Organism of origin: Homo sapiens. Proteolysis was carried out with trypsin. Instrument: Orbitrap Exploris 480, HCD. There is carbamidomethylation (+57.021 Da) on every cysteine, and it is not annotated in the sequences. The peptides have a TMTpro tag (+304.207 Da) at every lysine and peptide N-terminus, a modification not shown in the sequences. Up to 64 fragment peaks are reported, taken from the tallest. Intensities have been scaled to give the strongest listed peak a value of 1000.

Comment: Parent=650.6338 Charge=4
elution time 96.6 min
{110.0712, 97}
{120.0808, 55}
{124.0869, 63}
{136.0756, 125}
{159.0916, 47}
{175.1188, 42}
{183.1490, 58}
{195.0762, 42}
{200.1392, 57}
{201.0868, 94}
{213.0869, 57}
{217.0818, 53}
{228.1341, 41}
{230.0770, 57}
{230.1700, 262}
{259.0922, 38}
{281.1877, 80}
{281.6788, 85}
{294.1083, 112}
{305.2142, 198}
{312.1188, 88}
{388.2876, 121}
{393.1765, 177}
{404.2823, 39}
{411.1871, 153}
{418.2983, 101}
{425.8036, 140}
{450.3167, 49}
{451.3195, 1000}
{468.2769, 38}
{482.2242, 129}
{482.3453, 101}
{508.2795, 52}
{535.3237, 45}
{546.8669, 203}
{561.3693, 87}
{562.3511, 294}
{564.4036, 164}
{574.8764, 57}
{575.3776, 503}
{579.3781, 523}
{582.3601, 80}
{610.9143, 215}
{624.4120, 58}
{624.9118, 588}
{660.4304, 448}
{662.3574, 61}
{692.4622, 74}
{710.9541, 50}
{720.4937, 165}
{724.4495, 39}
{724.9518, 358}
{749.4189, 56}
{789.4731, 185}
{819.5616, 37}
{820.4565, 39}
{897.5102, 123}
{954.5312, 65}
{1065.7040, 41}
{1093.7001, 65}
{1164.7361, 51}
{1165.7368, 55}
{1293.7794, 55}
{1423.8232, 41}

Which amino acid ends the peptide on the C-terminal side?
K (lysine).

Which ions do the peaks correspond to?
int NL-CO = 200.1392, int AE = 201.0868, int TD = 217.0818, int NL = 228.1341, int DN = 230.0770, int EE = 259.0922, y2-NH3++ = 281.6788, tag ion = 305.2142, b1 = 418.2983, b2++ = 425.8036, y1 = 451.3195, b3++ = 482.3453, b4++ = 546.8669, y2-H2O = 561.3693, y2-NH3 = 562.3511, b5++ = 575.3776, y2 = 579.3781, b6++ = 624.9118, b7++ = 660.4304, y3 = 692.4622, b8++ = 724.9518, b9++ = 789.4731, b11++ = 897.5102, b12++ = 954.5312

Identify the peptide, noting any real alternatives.
IKLEGVAEETDNLQK
Conf.: almost certain
Not ruled out: none close

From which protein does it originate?
Laminin subunit alpha-1 (LAMA1, P25391), residues 1617 to 1631.

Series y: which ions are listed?
y1, y2 and y3.

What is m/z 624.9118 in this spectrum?
The ion at m/z 624.9118 is b6++, corresponding to the first 6 residues (IKLEGV), charge 2+.